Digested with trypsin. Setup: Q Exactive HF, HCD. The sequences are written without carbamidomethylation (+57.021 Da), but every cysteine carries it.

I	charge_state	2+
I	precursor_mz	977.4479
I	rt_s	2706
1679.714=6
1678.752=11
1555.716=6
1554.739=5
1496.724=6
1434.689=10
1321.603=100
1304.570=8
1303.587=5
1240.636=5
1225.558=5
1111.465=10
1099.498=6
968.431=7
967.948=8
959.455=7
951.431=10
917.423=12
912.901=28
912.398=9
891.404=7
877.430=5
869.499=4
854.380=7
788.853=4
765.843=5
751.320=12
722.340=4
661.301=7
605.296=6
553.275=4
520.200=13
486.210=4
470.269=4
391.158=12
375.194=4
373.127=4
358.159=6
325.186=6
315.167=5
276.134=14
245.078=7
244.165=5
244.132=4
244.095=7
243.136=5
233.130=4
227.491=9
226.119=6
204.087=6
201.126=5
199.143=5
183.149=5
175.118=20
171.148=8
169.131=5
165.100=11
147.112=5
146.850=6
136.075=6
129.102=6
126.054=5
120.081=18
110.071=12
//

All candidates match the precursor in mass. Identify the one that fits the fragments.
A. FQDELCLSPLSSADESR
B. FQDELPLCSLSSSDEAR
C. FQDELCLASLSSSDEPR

The answer is B.

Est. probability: 0.99
Annotated peaks: {"175.118": "y1", "375.194": "y3", "751.320": "y7", "951.431": "y9", "1111.465": "y10", "1321.603": "y12", "661.301": "y12^2", "1434.689": "y13", "1678.752": "y15", "276.134": "b2", "391.158": "b3", "520.200": "b4", "1303.587": "y12-18", "1304.570": "y12-17", "968.431": "precursor-18^2", "245.078": "int. DE", "358.159": "int. DEL", "120.081": "imm(F)"}